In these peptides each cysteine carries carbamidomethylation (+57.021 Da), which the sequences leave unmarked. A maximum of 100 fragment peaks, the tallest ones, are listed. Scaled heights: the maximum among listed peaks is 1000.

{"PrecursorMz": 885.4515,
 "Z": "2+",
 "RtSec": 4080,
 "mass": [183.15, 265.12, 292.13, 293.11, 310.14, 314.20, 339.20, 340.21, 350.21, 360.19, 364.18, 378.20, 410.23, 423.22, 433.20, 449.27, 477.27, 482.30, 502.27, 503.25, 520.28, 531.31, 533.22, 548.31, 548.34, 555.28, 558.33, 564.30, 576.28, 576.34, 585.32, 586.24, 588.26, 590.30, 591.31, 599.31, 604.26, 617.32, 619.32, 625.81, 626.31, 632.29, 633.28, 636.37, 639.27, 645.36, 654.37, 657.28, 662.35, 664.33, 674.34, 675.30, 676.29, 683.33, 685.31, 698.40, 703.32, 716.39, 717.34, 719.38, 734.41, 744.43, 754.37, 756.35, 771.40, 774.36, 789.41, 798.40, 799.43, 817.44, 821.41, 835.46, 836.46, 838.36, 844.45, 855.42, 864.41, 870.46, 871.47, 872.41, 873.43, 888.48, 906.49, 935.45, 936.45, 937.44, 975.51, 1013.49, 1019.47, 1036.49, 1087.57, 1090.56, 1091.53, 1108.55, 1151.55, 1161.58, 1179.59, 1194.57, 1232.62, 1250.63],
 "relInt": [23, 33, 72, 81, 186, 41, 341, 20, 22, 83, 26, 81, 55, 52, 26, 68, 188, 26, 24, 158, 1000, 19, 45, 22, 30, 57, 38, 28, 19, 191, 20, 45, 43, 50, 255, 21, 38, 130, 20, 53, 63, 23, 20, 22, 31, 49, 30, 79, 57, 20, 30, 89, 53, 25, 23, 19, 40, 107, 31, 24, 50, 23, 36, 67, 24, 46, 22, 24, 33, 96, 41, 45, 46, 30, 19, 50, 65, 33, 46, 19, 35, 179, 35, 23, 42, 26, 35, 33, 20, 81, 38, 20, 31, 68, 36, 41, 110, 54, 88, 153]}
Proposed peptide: YTIVVSATASDAAPLQY
Chance of being right: 99%
Modified residues: none
Molecular formula: C80H124N18O27
Theoretical neutral mass: 1768.8883 Da
Share of listed intensity explained: 67%
From protein: ATP synthase F(1) complex subunit alpha, mitochondrial (ATP5F1A, P25705)
Measured neutral mass: 1768.888 Da
Order not fixed by the main ion series: Y1-T2, S6-A7, S10-D11, Q16-Y17
Peak assignments: 265.12: b2, 292.13: y2-H2O, 293.11: y2-NH3, 310.14: y2, 314.20: TIV internal, 339.20: PLQ internal, 350.21: a3, 360.19: b3-H2O, 378.20: b3, 423.22: y3, 449.27: a4, 477.27: b4, 502.27: y4-H2O, 503.25: y4-NH3, 520.28: y4, 548.34: a5, 558.33: b5-H2O, 576.34: b5, 591.31: y5, 645.36: b6-H2O, 662.35: y6, 716.39: b7-H2O, 734.41: b7, 817.44: b8-H2O, 835.46: b8, 836.46: b8 iso1, 864.41: y8, 888.48: b9-H2O, 906.49: b9, 935.45: y9, 975.51: b10-H2O, 1019.47: y10-NH3, 1036.49: y10, 1108.55: b11, 1161.58: b12-H2O, 1179.59: b12, 1194.57: y12, 1232.62: b13-H2O, 1250.63: b13

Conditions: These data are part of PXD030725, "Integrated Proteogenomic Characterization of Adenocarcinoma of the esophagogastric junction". This one is from Homo sapiens. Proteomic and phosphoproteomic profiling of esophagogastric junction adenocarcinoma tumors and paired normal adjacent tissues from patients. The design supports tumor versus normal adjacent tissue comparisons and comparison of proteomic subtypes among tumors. Sample details: material: esophagogastric junction tissue. Digestion of the proteins employed trypsin. Acquired on autoflex.